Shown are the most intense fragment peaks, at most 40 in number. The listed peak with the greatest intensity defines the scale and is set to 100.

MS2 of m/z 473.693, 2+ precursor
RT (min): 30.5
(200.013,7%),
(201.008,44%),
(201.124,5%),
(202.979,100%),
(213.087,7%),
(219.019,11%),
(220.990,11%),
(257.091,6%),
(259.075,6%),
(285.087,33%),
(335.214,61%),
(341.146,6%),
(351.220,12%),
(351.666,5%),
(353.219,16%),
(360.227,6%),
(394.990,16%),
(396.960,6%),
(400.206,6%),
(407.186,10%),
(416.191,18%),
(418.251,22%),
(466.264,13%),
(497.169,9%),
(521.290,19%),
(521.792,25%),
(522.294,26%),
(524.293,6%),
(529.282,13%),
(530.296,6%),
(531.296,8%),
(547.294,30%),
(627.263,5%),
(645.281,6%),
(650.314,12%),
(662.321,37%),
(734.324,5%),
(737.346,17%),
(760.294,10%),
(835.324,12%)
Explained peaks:
335.214	y3 +PGR[Label:13C(6)]
645.281	y5 +ET[Phospho]
760.294	y6 +D
418.251	y4-H3PO4
547.294	y5-H3PO4
627.263	y5-H2O
662.321	y6-H3PO4
Putative peptide: WDET[Phospho]PGR[Label:13C(6)]
Confidence: secure, 99%
Calculated mass: 945.3689 Da | Explained intensity: 26% | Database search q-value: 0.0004 | Source protein: Splicing factor 3B subunit 1 (SF3B1, O75533) | Position in protein: 232-238 | Protein's organism: Homo sapiens | Measured neutral mass: 945.371 Da | Residues the ladder does not order: E3-T4, P5-R7

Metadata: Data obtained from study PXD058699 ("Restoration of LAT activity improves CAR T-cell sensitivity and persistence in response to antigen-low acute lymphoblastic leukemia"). Sample source (organism): Homo sapiens. Recorded for this sample: strain: Jurkat (CD22BBz CAR clone) co-incubated with NALM6; material: cells; time: 15 min co-incubation; extract: phosphopeptides (TiO2 and Fe-NTA enrichment); fraction: high pH fraction 11. The protease used was trypsin. Fragmentation: HCD; instrument: Q Exactive HF-X.